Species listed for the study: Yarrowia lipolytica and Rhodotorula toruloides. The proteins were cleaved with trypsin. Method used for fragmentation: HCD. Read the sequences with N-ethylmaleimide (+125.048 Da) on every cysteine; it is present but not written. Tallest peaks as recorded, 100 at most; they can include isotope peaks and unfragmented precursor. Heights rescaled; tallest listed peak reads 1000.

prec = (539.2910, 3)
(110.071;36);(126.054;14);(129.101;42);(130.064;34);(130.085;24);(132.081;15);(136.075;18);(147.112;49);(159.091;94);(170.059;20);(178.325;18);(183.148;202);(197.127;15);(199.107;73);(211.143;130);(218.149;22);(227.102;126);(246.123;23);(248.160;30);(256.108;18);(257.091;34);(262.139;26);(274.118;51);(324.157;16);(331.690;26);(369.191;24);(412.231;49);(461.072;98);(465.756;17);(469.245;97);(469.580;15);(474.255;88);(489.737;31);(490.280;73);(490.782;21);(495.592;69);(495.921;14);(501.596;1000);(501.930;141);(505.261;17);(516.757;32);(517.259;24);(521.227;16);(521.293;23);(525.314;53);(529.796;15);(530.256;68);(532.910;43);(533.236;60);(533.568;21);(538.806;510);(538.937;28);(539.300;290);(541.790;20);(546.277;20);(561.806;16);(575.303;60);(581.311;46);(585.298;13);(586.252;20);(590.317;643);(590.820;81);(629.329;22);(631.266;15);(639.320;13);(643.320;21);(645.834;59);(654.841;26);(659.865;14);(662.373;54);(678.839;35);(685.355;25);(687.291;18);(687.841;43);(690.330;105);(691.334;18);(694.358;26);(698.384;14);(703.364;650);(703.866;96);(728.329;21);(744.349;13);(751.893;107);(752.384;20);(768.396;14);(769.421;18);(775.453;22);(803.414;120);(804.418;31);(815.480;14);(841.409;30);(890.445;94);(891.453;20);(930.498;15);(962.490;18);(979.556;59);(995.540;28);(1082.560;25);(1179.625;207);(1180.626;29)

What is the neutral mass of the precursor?
The calculation (m/z − 1.00728) × 3 returns 1614.851 Da.

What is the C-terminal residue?
It is lysine (K).

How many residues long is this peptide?
Residue count: 15.

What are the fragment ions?
110.071 imm H
129.101 y1-H2O
130.085 y1-NH3
136.075 imm Y
147.112 y1
183.148 a2
199.107 internal PE-CO
211.143 b2
218.149 y2
227.102 internal PE
324.157 internal PPE
331.690 y6 2+
412.231 y4
469.245 y13 3+
469.580 y13 3+ isotope
501.596 y14 3+
501.930 y14 3+ isotope
525.314 y5
541.790 y10 2+
546.277 b10 2+
581.311 y11-H2O 2+
590.317 y11 2+
590.820 y11 2+ isotope
645.834 y12-H2O 2+
654.841 y12 2+
662.373 y6
694.358 y13-H2O 2+
703.364 y13 2+
703.866 y13 2+ isotope
751.893 y14 2+
775.453 y7
841.409 b8
995.540 y9
1082.560 y10
1179.625 y11
1180.626 y11 isotope

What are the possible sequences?
1. LPPEPSGYLHIGHAK: 99%